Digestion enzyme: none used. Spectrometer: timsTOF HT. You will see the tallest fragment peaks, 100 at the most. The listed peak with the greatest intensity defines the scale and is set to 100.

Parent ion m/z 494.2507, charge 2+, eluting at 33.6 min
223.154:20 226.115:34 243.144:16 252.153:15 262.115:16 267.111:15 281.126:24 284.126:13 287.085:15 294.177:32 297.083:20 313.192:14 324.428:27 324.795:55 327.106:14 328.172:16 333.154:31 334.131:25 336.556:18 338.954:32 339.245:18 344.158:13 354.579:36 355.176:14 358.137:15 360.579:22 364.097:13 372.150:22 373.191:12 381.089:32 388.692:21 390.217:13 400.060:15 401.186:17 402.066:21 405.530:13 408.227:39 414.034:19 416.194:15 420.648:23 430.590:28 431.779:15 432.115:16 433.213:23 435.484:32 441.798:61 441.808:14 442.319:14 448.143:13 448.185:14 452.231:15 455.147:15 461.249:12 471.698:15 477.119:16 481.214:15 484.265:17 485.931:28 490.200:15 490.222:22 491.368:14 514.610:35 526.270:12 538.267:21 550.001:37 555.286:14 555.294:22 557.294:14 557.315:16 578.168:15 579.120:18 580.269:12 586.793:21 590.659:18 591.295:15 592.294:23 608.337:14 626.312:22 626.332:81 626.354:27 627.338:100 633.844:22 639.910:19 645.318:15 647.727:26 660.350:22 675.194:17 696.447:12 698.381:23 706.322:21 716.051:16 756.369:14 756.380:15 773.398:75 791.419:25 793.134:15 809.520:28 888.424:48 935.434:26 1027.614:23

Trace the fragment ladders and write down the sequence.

Given a precursor m/z of 494.2507 and a charge of 2+, the neutral mass equals 986.487 Da.

y ions in order from the C-terminus, measured from water plus a proton (19.018):
y2 294.177: +275.159 = possibly F + K
y3 408.227: +114.050 = N
y4 555.294: +147.067 = F
y5 626.332: +71.038 = A
y6 773.398: +147.066 = F
y7 888.424: +115.026 = D
Delta mass, final y ion to intact peptide (MH+): 99.07 = V

b ladder from the N-terminus, baseline proton = 1.007:
b 433.213: +432.206 = an unassigned stretch
b 580.269: +147.056 = F
Between the last b ion and the whole peptide (MH+ - H2O): 389.21 = an unassigned stretch

From these steps alone: VDFAFN<275.159>.

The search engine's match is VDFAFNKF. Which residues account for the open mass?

KF weighs 275.163, for the gap of 275.159.
Its calculated mass is 986.486 Da, and the precursor gives 986.487.

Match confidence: confident, 99%
Peak labels: 626.33 y5, 773.40 y6, 888.42 y7, 408.23 y3, 294.18 y2, 433.21 b4, 555.29 y4, 538.27 y4-NH3, 756.37 y6-NH3, 344.16 b3-H2O, 390.22 y3-H2O, 580.27 b5